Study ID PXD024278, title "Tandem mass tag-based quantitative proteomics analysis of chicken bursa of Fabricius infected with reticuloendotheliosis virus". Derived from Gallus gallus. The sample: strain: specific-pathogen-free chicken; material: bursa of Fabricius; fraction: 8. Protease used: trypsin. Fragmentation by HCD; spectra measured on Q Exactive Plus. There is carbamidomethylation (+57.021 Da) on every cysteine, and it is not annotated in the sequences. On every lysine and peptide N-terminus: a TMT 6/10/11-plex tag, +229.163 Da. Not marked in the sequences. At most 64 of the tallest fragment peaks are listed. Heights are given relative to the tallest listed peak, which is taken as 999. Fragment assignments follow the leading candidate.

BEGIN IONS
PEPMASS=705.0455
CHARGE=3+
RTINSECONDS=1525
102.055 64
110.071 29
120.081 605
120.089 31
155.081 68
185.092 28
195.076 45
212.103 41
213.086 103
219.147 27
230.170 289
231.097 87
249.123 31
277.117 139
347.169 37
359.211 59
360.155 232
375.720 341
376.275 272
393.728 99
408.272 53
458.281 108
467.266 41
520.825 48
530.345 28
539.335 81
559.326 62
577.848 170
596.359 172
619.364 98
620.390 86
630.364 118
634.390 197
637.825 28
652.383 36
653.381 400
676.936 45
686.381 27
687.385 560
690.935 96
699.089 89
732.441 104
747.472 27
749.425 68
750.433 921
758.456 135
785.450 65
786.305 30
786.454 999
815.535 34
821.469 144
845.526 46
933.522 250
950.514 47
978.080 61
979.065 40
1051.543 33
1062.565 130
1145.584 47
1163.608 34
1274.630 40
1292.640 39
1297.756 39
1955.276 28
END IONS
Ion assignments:
- 102.055: immonium E
- 120.081: immonium F
- 155.081: internal PG
- 212.103: internal PGG
- 213.086: internal ET-H2O
- 230.170: tag ion
- 231.097: internal ET
- 249.123: internal FE-CO
- 277.117: internal FE
- 359.211: b1
- 375.720: y5(2+)
- 376.275: y1
- 458.281: b2
- 539.335: y2
- 559.326: b3
- 596.359: y3
- 630.364: b4
- 653.381: y4
- 687.385: b5
- 750.433: y5
- 758.456: a6
- 786.454: b6
- 821.469: y6
- 933.522: b7
- 950.514: y7
- 1062.565: b8
- 1163.608: b9
Possible identities:
- EVTAGVFETEAPGGYK (very high, 99%)
Error: +0.1 ppm
Share of listed intensity explained: 73%